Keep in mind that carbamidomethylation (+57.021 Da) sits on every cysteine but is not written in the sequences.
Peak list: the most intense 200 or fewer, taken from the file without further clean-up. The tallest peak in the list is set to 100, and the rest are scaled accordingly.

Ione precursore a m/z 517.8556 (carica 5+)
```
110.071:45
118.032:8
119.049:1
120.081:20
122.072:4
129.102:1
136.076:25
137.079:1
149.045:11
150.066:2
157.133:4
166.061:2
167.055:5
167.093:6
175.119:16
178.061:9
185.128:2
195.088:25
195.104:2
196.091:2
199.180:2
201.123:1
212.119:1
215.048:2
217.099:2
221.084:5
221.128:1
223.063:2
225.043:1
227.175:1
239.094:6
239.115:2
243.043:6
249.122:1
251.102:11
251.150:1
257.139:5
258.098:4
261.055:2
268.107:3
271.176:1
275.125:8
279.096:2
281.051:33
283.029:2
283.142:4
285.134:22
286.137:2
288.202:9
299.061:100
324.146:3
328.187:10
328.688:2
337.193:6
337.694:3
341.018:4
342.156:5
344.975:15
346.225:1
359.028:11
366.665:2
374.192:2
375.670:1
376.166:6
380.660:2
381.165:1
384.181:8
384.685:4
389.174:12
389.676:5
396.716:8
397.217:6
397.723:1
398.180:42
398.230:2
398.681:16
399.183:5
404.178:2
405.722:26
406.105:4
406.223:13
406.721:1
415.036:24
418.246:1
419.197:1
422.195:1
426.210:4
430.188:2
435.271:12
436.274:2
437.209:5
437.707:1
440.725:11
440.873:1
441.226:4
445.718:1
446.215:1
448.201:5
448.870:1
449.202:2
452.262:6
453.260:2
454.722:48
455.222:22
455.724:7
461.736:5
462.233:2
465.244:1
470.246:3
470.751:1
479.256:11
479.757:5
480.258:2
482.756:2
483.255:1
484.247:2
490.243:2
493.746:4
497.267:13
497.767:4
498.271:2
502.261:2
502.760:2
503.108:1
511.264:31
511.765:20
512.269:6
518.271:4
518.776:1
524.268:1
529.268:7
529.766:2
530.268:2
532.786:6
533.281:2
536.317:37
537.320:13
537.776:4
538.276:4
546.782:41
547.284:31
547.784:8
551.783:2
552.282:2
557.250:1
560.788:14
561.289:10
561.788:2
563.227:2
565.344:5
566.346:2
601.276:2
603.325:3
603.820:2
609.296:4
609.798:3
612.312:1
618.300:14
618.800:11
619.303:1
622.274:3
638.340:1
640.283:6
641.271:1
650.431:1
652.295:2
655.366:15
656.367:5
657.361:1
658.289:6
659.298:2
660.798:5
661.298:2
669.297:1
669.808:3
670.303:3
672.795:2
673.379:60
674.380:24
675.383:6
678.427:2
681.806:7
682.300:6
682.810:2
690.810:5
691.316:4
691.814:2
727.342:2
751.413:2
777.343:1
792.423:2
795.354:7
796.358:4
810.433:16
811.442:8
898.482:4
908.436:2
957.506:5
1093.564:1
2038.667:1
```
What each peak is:
110.07  immonium H
120.08  immonium F
136.08  immonium Y
137.08  immonium Y iso1
175.12  y1
271.18  y2-NH3
288.20  y2
328.19  y5-H2O++
328.69  y5-H2O++ iso1
337.19  y5++
337.69  y5++ iso1
374.19  y8+++
396.72  y6-H2O++
397.22  y6-H2O++ iso1
405.72  y6++
406.22  y6++ iso1
406.72  y6++ iso2
418.25  y3-NH3
422.20  int. FHH
435.27  y3
436.27  y3 iso1
448.20  int. YFH
449.20  int. YFH iso1
470.25  y7-H2O++
470.75  y7-H2O++ iso1
479.26  y7++
479.76  y7++ iso1
480.26  y7++ iso2
536.32  y4
537.32  y4 iso1
551.78  y8-H2O++
552.28  y8-H2O++ iso1
560.79  y8++
561.29  y8++ iso1
561.79  y8++ iso2
563.23  int. DYFH
609.30  y9-H2O++
609.80  y9-H2O++ iso1
618.30  y9++
618.80  y9++ iso1
619.30  y9++ iso2
655.37  y5-H2O
656.37  y5-H2O iso1
673.38  y5
674.38  y5 iso1
675.38  y5 iso2
792.42  y6-H2O
810.43  y6
811.44  y6 iso1
957.51  y7
Candidate sequences:
  [+42.0106]-HFNTTHLLALCDYFHHTFIR | fairly confident, 90%
Modifications: acetylation on the N-terminus
Calculated monoisotopic mass: 2584.2434 Da
From protein: Uncharacterized protein C8orf74 (C8orf74, Q6P047)
Protein positions: 101-120
Neutral mass: 2584.242 Da

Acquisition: Sample source (organism): Homo sapiens. Fragmented using HCD.